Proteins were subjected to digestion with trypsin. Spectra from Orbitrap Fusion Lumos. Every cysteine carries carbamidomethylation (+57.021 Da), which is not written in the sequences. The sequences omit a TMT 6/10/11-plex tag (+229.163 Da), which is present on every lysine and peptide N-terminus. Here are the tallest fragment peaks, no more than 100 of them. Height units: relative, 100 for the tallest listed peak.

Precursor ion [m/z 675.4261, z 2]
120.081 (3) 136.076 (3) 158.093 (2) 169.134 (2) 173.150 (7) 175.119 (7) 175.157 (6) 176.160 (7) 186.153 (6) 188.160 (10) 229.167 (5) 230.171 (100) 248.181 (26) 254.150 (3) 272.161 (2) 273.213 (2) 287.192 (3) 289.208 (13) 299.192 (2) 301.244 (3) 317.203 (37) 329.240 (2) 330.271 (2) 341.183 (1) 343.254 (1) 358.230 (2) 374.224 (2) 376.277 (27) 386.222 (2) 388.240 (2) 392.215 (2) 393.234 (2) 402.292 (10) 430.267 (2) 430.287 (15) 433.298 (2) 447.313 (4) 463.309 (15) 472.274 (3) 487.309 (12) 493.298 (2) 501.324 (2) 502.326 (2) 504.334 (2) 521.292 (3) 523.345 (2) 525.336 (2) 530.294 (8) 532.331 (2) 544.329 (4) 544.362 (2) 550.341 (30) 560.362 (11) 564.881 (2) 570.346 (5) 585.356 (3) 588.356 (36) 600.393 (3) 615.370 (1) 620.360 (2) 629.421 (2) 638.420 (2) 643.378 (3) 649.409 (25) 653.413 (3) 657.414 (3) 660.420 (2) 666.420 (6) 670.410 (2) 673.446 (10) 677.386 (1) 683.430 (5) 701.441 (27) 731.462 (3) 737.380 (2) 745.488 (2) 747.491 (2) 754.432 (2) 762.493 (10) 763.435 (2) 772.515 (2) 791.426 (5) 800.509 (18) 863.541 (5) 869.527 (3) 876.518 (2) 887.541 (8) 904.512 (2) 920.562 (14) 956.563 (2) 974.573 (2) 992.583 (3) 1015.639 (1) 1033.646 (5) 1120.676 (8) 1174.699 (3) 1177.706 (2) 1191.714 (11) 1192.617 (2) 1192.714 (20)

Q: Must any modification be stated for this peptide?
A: No, there is none to report.

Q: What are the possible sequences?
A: SLGTIVSSK
Assignment confidence: 0.99

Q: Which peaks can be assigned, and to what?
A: 230.171 (intact tag) | 254.150 (internal LGT-H2O) | 272.161 (internal LGT) | 289.208 (a(1)) | 317.203 (b(1)) | 376.277 (y(1)) | 402.292 (a(2)) | 430.287 (b(2)) | 463.309 (y(2)) | 487.309 (b(3)) | 532.331 (y(3)-H2O) | 550.341 (y(3)) | 560.362 (a(4)) | 570.346 (b(4)-H2O) | 588.356 (b(4)) | 649.409 (y(4)) | 666.420 (parent-H2O^2+) | 673.446 (a(5)) | 683.430 (b(5)-H2O) | 701.441 (b(5)) | 762.493 (y(5)) | 772.515 (a(6)) | 800.509 (b(6)) | 863.541 (y(6)) | 869.527 (b(7)-H2O) | 887.541 (b(7)) | 920.562 (y(7)) | 956.563 (b(8)-H2O) | 974.573 (b(8)) | 1015.639 (y(8)-H2O) | 1033.646 (y(8))

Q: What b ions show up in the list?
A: b1, b2, b3, b4, b5, b6, b7 and b8.

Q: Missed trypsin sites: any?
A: The peptide contains none.